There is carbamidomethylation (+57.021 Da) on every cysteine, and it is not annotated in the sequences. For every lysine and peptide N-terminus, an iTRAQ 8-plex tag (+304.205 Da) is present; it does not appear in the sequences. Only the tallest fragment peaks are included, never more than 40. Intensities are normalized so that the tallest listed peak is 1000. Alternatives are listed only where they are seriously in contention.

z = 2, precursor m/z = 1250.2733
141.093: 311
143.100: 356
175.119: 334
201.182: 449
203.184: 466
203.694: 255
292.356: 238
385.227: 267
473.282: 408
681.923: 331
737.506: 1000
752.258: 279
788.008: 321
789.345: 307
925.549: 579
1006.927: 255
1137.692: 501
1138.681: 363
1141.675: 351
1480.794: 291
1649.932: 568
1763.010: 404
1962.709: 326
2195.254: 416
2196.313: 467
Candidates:
  KIGLVQDLVPILEQVAR (fairly high)
Modified residues: only the fixed ones
Chemical formula: C100[13C]14H199N29[15N]2O30
Monoisotopic mass: 2498.5410 Da
Explained intensity: 42%
Bond coverage: 6 of 16
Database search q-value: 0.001
Source protein: Chaperonin GroEL (groEL1, B0JUI2)
Protein positions: 225-241
Measured neutral mass: 2498.532 Da
Annotation: 175.119 -> y1; 473.282 -> y4; 737.506 -> b1; 788.008 -> b9(2+); 925.549 -> y8; 1137.692 -> y10; 1649.932 -> y15; 1763.010 -> y16

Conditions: The sample is from Microcystis aeruginosa. Cells ground in liquid nitrogen, TCA/acetone precipitation, SDT lysis, FASP trypsin digestion, 8-plex iTRAQ labelling, pooled, SCX fractionation into 15 fractions, C18 nanoLC-MS/MS (60 min) on Q Exactive, positive mode, top-10 HCD. Experimental condition: strain: FACHB-905; material: cells; medium: BG-11 with varied phosphorus; time: 7 days; mixed conditions: phosphorus 5.4 mg/L (2 replicates), 0.054 mg/L (3 replicates), 0 mg/L (3 replicates); fraction: SCX fraction 10. Digestion: trypsin. The fragmentation method was HCD, and the measurements were made on Q Exactive HF.